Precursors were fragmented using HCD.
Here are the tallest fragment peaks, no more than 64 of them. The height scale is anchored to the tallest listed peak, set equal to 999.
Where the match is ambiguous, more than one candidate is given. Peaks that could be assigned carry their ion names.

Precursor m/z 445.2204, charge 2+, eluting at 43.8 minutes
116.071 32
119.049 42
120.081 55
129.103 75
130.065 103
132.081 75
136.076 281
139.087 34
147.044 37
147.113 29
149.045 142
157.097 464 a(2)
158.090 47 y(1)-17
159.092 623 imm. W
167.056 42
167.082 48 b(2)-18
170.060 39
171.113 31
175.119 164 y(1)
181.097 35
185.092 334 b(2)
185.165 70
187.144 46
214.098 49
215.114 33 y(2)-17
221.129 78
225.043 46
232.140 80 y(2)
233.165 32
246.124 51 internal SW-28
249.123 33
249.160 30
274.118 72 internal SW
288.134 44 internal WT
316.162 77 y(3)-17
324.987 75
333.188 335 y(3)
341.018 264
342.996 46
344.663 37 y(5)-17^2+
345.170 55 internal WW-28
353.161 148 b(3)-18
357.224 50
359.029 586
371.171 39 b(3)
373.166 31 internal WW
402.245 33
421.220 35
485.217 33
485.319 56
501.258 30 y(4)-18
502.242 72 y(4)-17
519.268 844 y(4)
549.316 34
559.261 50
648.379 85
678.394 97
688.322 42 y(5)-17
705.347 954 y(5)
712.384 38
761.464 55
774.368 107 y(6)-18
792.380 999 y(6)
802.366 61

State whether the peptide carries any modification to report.
No, none.

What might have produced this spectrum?
1) PSWWTGR (prob. 99%)

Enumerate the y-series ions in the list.
y1, y2, y3, y4, y5 and y6.

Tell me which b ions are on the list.
b2 and b3.

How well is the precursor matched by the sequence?
m/z calculated: 445.2194. Resulting error: +2.3 ppm.

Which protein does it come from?
GRB2-related adapter protein 2 (GRAP2, O75791), residues 306 to 312.